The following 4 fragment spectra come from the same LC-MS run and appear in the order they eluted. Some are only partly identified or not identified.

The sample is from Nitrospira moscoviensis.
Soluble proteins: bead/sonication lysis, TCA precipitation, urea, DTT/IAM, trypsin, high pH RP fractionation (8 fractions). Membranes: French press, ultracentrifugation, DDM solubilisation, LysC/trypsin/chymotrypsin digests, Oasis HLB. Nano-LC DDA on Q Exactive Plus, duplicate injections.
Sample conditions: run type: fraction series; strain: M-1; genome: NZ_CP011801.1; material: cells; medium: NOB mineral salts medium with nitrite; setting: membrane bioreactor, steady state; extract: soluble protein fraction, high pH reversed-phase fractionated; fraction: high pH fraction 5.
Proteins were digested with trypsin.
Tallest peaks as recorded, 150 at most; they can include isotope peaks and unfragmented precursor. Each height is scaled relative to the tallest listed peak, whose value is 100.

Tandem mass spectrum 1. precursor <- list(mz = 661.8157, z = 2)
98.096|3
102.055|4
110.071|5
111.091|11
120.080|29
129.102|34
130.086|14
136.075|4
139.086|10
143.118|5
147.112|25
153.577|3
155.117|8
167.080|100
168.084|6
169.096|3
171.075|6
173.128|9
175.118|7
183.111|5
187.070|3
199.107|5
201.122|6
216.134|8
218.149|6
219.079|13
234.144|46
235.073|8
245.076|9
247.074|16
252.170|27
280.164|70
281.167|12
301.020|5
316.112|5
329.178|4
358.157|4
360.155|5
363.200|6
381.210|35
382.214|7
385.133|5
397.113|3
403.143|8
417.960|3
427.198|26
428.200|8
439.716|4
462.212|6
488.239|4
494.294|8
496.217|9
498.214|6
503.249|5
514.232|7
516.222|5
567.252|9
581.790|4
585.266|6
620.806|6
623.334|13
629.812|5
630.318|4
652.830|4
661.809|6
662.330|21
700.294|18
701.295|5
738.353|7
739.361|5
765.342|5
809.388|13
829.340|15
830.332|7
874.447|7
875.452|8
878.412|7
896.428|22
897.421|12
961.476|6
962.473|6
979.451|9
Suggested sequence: [Formyl]-PGLMSADEIFSK [strong, 85%]
Peak labels: [(102.055, "imm(E)"), (120.080, "imm(F)"), (129.102, "y1-H2O"), (130.086, "y1-NH3"), (147.112, "y1"), (216.134, "y2-H2O"), (234.144, "y2"), (316.112, "internal ADE"), (358.157, "internal DEI"), (363.200, "y3-H2O"), (381.210, "y3"), (382.214, "y3 isotope"), (403.143, "internal SADE"), (427.198, "b4"), (428.200, "b4 isotope"), (439.716, "y8-H2O++"), (494.294, "y4"), (496.217, "b5-H2O"), (514.232, "b5"), (567.252, "b6-H2O"), (585.266, "b6"), (623.334, "y5"), (700.294, "b7"), (701.295, "b7 isotope"), (738.353, "y6"), (739.361, "y6 isotope"), (809.388, "y7"), (829.340, "b8"), (878.412, "y8-H2O"), (896.428, "y8")]

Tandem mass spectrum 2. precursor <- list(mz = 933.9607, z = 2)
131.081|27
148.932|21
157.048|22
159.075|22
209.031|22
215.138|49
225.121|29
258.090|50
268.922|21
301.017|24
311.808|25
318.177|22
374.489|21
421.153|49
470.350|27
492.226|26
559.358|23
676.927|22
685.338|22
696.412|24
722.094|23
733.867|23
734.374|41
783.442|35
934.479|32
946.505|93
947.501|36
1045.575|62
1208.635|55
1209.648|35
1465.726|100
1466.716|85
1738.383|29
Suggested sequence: ELGTPC[Carbamidomethyl]YVYSHATLVR picked at isotope +1 [strong, 90%]
Peak labels: [(131.081, "internal GT-CO"), (159.075, "internal GT"), (215.138, "a2"), (225.121, "b2-H2O"), (258.090, "internal PC[Carbamidomethyl]"), (421.153, "internal PC[Carbamidomethyl]Y"), (559.358, "y5"), (696.412, "y6"), (783.442, "y7"), (946.505, "y8"), (947.501, "y8 isotope"), (1045.575, "y9"), (1208.635, "y10"), (1209.648, "y10 isotope"), (1465.726, "y12")]

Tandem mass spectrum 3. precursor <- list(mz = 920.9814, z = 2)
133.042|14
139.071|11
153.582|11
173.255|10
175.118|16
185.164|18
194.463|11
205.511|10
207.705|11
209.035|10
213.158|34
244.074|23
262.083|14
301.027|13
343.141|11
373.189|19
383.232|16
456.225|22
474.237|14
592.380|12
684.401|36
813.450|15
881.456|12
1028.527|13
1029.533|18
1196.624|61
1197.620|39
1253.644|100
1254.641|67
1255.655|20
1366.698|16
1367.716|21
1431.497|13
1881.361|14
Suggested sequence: IVC[Carbamidomethyl]TIGPASQEPAVLER picked at isotope +1 [very strong, 99%]
Peak labels: [(133.042, "imm(C(cam))"), (175.118, "y1"), (185.164, "a2"), (213.158, "b2"), (244.074, "internal C[Carbamidomethyl]T-H2O"), (262.083, "internal C[Carbamidomethyl]T"), (373.189, "b3"), (456.225, "b4-H2O"), (474.237, "b4"), (684.401, "y6"), (813.450, "y7"), (881.456, "b9-H2O"), (1028.527, "y9"), (1029.533, "y9 isotope"), (1196.624, "y11"), (1197.620, "y11 isotope"), (1253.644, "y12"), (1254.641, "y12 isotope"), (1255.655, "y12 2nd isotope")]

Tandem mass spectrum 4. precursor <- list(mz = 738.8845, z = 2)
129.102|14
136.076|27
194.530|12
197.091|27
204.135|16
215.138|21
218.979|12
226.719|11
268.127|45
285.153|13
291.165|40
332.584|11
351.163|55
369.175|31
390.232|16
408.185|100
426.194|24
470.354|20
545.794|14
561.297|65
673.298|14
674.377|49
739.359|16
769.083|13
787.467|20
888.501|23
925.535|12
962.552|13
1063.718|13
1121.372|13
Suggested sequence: VN[Ammonia-loss]ATGYTILGNVSGK [moderate, 70%]
Peak labels: [(129.102, "y1-H2O"), (136.076, "imm(Y)"), (197.091, "b2"), (204.135, "y2"), (215.138, "internal TI"), (268.127, "b3"), (285.153, "internal LGN"), (291.165, "y3"), (351.163, "b4-H2O"), (369.175, "b4"), (390.232, "y4"), (408.185, "b5-H2O"), (426.194, "b5"), (545.794, "y11-H2O++"), (561.297, "y6"), (674.377, "y7"), (787.467, "y8"), (888.501, "y9")]